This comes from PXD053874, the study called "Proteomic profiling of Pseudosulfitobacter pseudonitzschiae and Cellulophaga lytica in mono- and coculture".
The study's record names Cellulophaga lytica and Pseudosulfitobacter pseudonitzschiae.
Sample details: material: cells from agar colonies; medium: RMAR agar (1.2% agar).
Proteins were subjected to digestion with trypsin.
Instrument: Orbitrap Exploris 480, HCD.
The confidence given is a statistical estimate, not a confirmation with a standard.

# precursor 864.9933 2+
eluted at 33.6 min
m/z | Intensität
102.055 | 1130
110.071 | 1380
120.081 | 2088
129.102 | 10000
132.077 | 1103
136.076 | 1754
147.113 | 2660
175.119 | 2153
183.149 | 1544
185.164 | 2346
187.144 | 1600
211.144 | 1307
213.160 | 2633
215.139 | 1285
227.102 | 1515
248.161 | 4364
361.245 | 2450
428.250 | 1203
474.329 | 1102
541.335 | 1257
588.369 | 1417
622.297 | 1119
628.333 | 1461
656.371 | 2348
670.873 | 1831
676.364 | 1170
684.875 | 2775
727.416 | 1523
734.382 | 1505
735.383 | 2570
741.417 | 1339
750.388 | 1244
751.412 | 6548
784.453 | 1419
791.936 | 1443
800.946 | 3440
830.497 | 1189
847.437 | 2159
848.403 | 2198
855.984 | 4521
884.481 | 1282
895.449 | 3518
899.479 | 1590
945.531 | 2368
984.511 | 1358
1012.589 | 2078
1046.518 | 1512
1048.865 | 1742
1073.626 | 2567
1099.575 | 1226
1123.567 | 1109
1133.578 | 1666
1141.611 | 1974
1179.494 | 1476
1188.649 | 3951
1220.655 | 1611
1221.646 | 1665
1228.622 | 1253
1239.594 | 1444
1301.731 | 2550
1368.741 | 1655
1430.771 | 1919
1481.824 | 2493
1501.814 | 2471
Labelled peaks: 147.11 [y1]; 248.16 [y2]; 361.25 [y3]; 474.33 [y4]; 588.37 [y5]; 830.50 [y7]; 945.53 [y8]; 1073.63 [y9]; 1188.65 [y10]; 1301.73 [y11]; 1430.77 [y12]; 1501.81 [y13]; 751.41 [y13²⁺]; 800.95 [y14²⁺]; 428.25 [b4]; 541.34 [b5]; 656.37 [b6]; 784.45 [b7]; 899.48 [b8]; 1141.61 [b10]; 628.33 [b11²⁺]; 1368.74 [b12]; 684.88 [b12²⁺]; 1481.82 [b13]; 741.42 [b13²⁺]; 791.94 [b14²⁺]; 129.10 [y1-H2O]; 211.14 [b2-NH3]; 676.36 [b12-NH3²⁺]; 855.98 [precursor-H2O²⁺]; 187.14 [int. LT-CO]; 215.14 [int. LT]; 102.06 [imm. E]
Top hit: KVAELDKDLENLLTK (0.99)
Modifications: none | Chemical formula: C76H133N19O26 | Calculated mass: 1727.9669 Da | Error: +3.0 ppm | Matched intensity: 60% | Bonds covered: 13 of 14 | Species: Cellulophaga lytica | Observed mass: 1727.972 Da | Residues whose order the peaks leave open: L9-E10